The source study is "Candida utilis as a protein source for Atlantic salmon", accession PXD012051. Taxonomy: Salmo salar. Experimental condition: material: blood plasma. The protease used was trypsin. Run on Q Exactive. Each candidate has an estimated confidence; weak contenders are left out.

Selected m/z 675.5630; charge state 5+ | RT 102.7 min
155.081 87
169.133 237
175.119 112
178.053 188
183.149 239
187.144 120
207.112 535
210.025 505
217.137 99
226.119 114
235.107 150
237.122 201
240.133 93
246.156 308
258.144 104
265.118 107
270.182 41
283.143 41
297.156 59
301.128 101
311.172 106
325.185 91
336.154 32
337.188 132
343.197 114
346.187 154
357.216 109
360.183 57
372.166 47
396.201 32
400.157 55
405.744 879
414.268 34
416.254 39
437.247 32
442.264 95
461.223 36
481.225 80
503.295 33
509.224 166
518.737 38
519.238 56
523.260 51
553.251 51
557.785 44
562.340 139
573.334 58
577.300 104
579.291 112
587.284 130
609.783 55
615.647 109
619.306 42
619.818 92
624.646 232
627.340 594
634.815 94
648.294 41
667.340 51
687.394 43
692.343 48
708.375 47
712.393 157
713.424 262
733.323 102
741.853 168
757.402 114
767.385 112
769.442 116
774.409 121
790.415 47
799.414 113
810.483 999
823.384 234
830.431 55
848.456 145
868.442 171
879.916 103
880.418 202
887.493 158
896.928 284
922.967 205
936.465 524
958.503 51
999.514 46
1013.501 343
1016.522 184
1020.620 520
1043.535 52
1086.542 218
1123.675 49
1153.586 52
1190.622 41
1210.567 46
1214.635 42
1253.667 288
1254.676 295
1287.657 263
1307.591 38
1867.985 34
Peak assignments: 175.119 [y1], 503.295 [y4], 713.424 [y6], 357.216 [y6^2+], 810.483 [y7], 405.744 [y7^2+], 1020.620 [y9], 301.128 [b2], 372.166 [b3], 509.224 [b4], 360.183 [b6^2+], 461.223 [b8^2+], 518.737 [b9^2+], 879.916 [b17^2+], 936.465 [b18^2+], 624.646 [b18^3+], 1013.501 [b20^2+], 553.251 [b10-H2O^2+], 609.783 [b11-H2O^2+], 226.119 [internal-GAP], 240.133 [internal-GIS-H2O], 258.144 [internal-GIS], 325.185 [internal-GGLP], 343.197 [internal-IQT], 442.264 [internal-IQTV], 880.418 [b17^2+ isotope]
Likeliest peptide: HYAHPIAMDSLLTGHGGLPGISGAPLPPIQTVR
Probability: 90%
Modifications: none
Molecular formula: C152H241N43O42S
Precursor mass error: +0.6 ppm
Explained intensity: 37%
Backbone bonds with an ion: 14 of 32
Taxon: Salmo salar
Neutral mass: 3372.779 Da